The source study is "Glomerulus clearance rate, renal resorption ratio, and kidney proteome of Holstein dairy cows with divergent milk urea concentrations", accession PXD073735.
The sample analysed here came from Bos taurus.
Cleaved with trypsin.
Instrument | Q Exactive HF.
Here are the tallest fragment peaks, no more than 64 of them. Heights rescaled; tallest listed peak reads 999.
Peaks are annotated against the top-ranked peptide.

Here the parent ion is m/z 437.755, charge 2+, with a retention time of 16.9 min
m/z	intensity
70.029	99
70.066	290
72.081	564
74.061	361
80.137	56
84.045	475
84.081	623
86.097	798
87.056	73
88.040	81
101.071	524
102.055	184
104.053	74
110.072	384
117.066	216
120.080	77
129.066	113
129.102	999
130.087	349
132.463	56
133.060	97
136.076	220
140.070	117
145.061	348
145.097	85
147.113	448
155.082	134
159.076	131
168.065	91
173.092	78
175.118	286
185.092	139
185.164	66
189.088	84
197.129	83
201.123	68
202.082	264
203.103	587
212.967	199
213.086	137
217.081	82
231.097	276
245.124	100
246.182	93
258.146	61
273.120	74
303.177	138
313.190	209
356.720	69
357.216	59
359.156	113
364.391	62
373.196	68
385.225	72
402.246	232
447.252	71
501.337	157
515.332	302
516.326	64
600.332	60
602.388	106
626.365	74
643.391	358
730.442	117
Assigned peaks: {"147.113": "y(1)", "246.182": "y(2)", "501.337": "y(5)", "602.388": "y(6)", "730.442": "y(8)", "145.061": "b(2)", "202.082": "b(3)", "273.120": "b(4)", "129.102": "y(1)-H2O", "130.087": "y(1)-NH3", "356.720": "y(8)-H2O++", "357.216": "y(8)-NH3++", "117.066": "a(2)", "245.124": "a(4)", "258.146": "internal TGV", "72.081": "immonium V", "74.061": "immonium T", "84.081": "immonium K-NH3"}
Proposed sequence: SGGATGVVVK
ID confidence: firm
PTMs: none | Chemical formula: C37H67N11O13 | Calculated monoisotopic mass: 873.4920 Da | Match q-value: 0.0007 | Source protein: Regulator of MON1-CCZ1 (RMC1, E1BHW7) | Position in protein: 40-49